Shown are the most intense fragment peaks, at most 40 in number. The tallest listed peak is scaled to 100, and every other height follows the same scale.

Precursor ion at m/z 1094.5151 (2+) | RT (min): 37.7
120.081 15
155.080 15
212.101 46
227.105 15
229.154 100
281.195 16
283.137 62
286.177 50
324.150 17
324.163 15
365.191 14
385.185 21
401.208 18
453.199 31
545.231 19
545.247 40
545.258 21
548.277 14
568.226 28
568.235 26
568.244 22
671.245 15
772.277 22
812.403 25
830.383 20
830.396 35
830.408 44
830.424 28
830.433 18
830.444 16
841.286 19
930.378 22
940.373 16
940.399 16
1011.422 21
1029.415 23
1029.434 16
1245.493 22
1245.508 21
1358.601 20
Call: APPEEDCTSVTDLPNAFDGPI
Probability correct: 90%
Modified residues: none
Monoisotopic mass: 2186.9678 Da
Precursor error: +21.9 ppm
Explained intensity: 52%
Bonds covered: 8 of 20
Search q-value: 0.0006
From protein: CD44 antigen (CD44, P16070)
Position in protein: 123-143
Protein's organism: Homo sapiens
Neutral mass: 2187.016 Da
Residues the ladder does not order: A1-S9, T11-D12, P14-A16, P20-I21
Peak annotations: immonium F (120.08) | y2 (229.15) | PNA internal (283.14) | y3 (286.18) | y4 (401.21) | PPEE internal (453.20) | PNAFD internal (545.23) | y5 (548.28) | PPEED internal (568.23) | PPEEDC internal (671.25) | y8-H2O (812.40) | y8 (830.41) | b9 (930.38) | b10-H2O (1011.42) | b10 (1029.42) | b12 (1245.49) | b13 (1358.60)

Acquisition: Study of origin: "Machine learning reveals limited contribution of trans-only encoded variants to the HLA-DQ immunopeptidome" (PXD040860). Taxon: Homo sapiens. Experimental condition: run type: fraction series; strain: IHW09060; material: HLA-homozygous B lymphoblastoid cells; medium: RPMI with 15% fetal bovine serum and sodium pyruvate; extract: HLA-DQ-bound peptides (SPVL3 antibody affinity eluate); fraction: RP-HPLC fraction 24. No protease was added before measurement. MS instrument: TripleTOF 5600.